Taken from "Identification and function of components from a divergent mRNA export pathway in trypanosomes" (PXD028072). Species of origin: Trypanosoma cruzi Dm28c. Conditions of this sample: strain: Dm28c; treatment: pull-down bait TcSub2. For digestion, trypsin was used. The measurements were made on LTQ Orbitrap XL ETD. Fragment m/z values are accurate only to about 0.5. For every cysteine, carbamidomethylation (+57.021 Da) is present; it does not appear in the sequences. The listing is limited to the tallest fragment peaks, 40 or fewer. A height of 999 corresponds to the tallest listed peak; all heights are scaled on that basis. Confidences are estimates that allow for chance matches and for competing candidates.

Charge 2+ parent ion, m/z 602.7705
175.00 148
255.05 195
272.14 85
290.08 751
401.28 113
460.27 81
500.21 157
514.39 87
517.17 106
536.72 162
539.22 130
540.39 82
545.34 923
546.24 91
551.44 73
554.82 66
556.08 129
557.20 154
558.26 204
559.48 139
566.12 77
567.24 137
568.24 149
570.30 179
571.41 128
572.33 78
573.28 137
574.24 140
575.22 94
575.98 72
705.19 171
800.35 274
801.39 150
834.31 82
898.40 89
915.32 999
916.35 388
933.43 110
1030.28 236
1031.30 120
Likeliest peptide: DRVEWNDDR (confident)
Chemical formula: C49H73N17O19; Calculated monoisotopic mass: 1203.5269 Da; Cleavages seen: 7 of 8; Protein match: Uncharacterized protein (TCDM_04668, V5BG30); Taxon: Trypanosoma cruzi; Neutral mass: 1203.526 Da; Order not fixed by the main ion series: W5-N6
Peaks accounted for:
175.00: y1
255.05: b2-NH3
272.14: b2
290.08: y2
500.21: b4
545.34: y8 2+
705.19: y5
800.35: b6
801.39: b6 isotope
834.31: y6
915.32: b7
916.35: b7 isotope
933.43: y7
1030.28: b8
1031.30: b8 isotope